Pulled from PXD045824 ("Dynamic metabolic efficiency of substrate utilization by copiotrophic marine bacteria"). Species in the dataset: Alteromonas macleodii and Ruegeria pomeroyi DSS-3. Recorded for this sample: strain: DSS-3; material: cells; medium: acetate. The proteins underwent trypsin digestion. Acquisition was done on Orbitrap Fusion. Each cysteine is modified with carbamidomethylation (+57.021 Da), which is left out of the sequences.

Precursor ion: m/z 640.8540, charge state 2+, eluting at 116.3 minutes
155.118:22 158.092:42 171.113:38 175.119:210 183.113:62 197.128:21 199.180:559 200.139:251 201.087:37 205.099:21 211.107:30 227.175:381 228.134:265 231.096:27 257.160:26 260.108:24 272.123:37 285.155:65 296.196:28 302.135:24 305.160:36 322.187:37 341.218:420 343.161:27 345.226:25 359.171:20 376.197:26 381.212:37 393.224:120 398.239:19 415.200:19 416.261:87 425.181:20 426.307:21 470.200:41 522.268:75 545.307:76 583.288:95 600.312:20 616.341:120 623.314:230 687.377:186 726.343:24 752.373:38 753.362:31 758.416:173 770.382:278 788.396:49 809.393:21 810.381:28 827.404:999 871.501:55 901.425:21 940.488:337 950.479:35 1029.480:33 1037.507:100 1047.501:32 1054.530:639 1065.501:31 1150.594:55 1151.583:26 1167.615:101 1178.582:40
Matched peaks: y1 (175.12); y2 (322.19); y3 (393.22); y4 (522.27); y5 (623.31); y6 (770.38); y7 (827.40); y8 (940.49); y9 (1054.53); y10 (1167.62); b2 (227.18); b3 (341.22); y1-NH3 (158.09); y2-NH3 (305.16); y3-NH3 (376.20); y6-H2O (752.37); y6-NH3 (753.36); y7-H2O (809.39); y7-NH3 (810.38); y9-NH3 (1037.51); y10-NH3 (1150.59); a2 (199.18); int(LG) (171.11); int(LN-CO) (200.14); int(EA) (201.09); int(GF) (205.10); int(LN) (228.13); int(TE) (231.10); int(NLG) (285.16); int(TEA) (302.14); int(LNLG) (398.24)
Interpretation: ILNLGFTEAFR - firm, 99%
PTMs: none
Chemical formula: C60H93N15O16
Mass error: +0.8 ppm
Intensity explained: 78%
Bonds covered: 10 of 10
Protein match: Exodeoxyribonuclease III (xth, Q5LQI1)
Position in protein: 191-201
Taxon: Ruegeria pomeroyi
Stretches of unproven order: none
Probable second peptide in the scan: QPFNLSTMQLAAAEAAVR (3+), giving y3 (345.23); y4 (416.26); y5 (545.31); b5 (600.31); y6 (616.34); y7 (687.38); y8 (758.42); b7 (788.40); y9 (871.50)